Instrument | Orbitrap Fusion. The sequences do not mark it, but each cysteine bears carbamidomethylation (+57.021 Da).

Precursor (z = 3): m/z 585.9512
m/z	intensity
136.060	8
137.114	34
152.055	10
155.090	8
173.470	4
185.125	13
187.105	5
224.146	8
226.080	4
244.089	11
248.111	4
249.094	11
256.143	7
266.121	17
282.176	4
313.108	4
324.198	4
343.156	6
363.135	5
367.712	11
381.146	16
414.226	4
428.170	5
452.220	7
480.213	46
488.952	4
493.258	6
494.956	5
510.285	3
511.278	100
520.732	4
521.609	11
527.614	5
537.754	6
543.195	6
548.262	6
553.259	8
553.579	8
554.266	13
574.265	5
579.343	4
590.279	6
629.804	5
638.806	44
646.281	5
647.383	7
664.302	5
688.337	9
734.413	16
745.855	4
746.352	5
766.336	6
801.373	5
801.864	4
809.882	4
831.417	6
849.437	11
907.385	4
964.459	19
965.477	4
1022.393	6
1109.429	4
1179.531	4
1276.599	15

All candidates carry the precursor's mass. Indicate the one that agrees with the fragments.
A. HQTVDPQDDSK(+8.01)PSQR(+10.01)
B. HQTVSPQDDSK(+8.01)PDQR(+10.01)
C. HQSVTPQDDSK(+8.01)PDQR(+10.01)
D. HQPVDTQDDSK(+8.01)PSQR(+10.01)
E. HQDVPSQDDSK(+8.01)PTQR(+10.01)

E
b and y ions matched to peaks: 4 for A, 5 for B, 6 for C, 6 for D and 23 for E.

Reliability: 0.99
Labelled peaks: 185.13 -> y1 +R(+10.01), 414.23 -> y3 +TQ, 511.28 -> y4 +P, 256.14 -> y4++, 647.38 -> y5 +K(+8.01), 324.20 -> y5++, 734.41 -> y6 +S, 367.71 -> y6++, 849.44 -> y7 +D, 964.46 -> y8 +D, 590.28 -> y10++ +SQ, 1276.60 -> y11 +P, 638.81 -> y11++, 688.34 -> y12++ +V, 745.86 -> y13++ +D, 809.88 -> y14++ +Q, 266.12 -> b2 +HQ, 381.15 -> b3 +D, 480.21 -> b4 +V, 664.30 -> b6 +PS, 907.39 -> b8 +QD, 1022.39 -> b9 +D, 1109.43 -> b10 +S, 831.42 -> y7-H2O, 537.75 -> y9-H2O++, 629.80 -> y11-H2O++, 801.37 -> y14-NH3++, 248.11 -> b2-H2O, 249.09 -> b2-NH3, 363.14 -> b3-H2O, 646.28 -> b6-H2O, 452.22 -> a4, 224.15 -> int(SK(+8.01)), 244.09 -> int(QD), 343.16 -> int(QDV), 428.17 -> int(PSQD), 543.20 -> int(PSQDD), 746.35 -> y13++ 13C, 801.86 -> y14-NH3++ 13C, 965.48 -> y8 13C